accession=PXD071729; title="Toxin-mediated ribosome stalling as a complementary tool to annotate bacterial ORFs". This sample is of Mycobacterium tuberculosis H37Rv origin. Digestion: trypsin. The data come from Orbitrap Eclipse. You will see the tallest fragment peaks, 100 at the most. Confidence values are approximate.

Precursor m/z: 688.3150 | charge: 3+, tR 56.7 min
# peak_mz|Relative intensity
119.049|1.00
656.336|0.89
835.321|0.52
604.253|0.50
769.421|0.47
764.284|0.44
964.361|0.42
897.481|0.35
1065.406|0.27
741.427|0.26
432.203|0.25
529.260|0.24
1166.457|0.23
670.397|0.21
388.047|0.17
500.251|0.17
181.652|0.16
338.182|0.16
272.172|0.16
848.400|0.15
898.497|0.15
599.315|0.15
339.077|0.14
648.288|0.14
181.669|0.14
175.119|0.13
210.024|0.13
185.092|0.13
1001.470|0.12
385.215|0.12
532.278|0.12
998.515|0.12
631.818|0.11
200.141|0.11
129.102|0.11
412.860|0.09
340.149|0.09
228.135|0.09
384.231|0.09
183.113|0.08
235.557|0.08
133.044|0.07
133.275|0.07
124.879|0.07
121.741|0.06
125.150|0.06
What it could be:
1) RLDDVGLQTTEAC[Carbamidomethyl]GDC[Carbamidomethyl]PR (0.99)
Modified residues: carbamidomethylation on C13 and carbamidomethylation on C16
Chemical formula: C81H135N27O32S2
Theoretical neutral mass: 2061.9208 Da
Source protein: Sulfite reductase [ferredoxin] (sir, P9WJ03)
Protein's organism: Mycobacterium tuberculosis
Measured neutral mass: 2061.923 Da
Order not shown by the fragments: R1-D3, G14-D15
Interpreted peaks: y1 at 175.119, y2 at 272.172, y3 at 432.203, y5 at 604.253, y6 at 764.284, y7 at 835.321, y8 at 964.361, y9 at 1065.406, y10 at 1166.457, b3 at 385.215, b4 at 500.251, b5 at 599.315, b6 at 656.336, b7 at 769.421, b8 at 897.481, a7 at 741.427, C(cam) immonium at 133.044